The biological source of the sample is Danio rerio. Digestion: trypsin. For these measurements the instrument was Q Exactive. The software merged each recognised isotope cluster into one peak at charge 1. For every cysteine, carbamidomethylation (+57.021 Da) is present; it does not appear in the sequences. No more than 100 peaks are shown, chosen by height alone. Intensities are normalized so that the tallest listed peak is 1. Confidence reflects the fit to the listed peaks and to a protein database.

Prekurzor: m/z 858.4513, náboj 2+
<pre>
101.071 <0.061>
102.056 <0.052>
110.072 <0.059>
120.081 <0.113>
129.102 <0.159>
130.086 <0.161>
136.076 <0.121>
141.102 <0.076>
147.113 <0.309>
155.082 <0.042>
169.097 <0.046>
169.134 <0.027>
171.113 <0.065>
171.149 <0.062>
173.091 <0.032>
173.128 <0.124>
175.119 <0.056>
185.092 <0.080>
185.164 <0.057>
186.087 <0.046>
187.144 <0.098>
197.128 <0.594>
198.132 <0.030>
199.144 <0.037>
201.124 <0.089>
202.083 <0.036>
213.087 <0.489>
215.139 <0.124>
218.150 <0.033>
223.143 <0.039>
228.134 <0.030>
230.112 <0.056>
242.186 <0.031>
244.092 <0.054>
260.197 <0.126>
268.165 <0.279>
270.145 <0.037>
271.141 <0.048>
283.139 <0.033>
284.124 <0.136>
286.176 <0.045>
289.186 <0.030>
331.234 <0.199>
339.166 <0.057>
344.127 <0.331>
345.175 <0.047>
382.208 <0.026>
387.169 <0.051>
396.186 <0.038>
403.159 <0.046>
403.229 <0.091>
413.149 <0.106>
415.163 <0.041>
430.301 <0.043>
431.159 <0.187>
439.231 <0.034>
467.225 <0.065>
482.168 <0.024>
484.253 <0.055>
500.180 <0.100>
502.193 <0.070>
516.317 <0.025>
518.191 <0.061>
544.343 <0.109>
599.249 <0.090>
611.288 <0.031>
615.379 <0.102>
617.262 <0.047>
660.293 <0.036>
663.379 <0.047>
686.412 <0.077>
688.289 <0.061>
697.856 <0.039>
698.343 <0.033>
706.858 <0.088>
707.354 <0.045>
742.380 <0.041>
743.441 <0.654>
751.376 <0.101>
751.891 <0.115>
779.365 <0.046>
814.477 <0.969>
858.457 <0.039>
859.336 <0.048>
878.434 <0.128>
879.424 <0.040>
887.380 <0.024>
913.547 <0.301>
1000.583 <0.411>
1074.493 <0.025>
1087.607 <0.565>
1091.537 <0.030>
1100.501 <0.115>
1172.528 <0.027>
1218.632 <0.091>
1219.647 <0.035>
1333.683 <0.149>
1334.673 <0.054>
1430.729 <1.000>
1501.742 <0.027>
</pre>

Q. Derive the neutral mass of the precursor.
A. The neutral mass is 1714.888 Da, from (m/z − 1.00728) × 2.

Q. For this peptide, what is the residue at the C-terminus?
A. K = lysine.

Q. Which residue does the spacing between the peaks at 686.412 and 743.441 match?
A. For a gap of 57.029, the match is glycine (G), with residue mass 57.021.

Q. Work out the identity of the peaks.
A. 129.102 y1-18, 130.086 y1-17, 141.102 int AP-28, 147.113 y1, 155.082 int TA-18, 169.097 int AP, 171.113 int VA, 173.091 int TA, 185.092 int PD-28, 186.087 int AN, 187.144 a2, 197.128 b2-18, 198.132 b2-18 13C, 213.087 int PD, 215.139 b2, 228.134 int VAG, 242.186 y2-18, 260.197 y2, 268.165 b3-18, 270.145 int TAP, 271.141 int AGAA, 284.124 int APD, 286.176 b3, 331.234 y3, 344.127 int PDM, 345.175 int SSVA, 415.163 int APDM, 430.301 y4, 431.159 int PDMS, 518.191 int PDMSS, 544.343 y5, 611.288 b6-18, 615.379 y6, 617.262 int PDMSSV, 686.412 y7, 706.858 y15-18(2+), 707.354 y15-18(2+) 13C, 742.380 y16-18(2+), 743.441 y8, 751.376 y16(2+), 814.477 y9, 858.457 precursor(2+), 913.547 y10, 1000.583 y11, 1087.607 y12, 1218.632 y13, 1333.683 y14, 1430.729 y15

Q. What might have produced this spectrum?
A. ITAPDMSSVAGAANVAIK (confident)

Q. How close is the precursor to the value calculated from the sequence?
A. Against the calculated m/z of 858.4535, the error is -2.5 ppm.

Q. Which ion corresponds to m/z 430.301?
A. m/z 430.301 = y4; the last 4 residues (VAIK), charge 1+.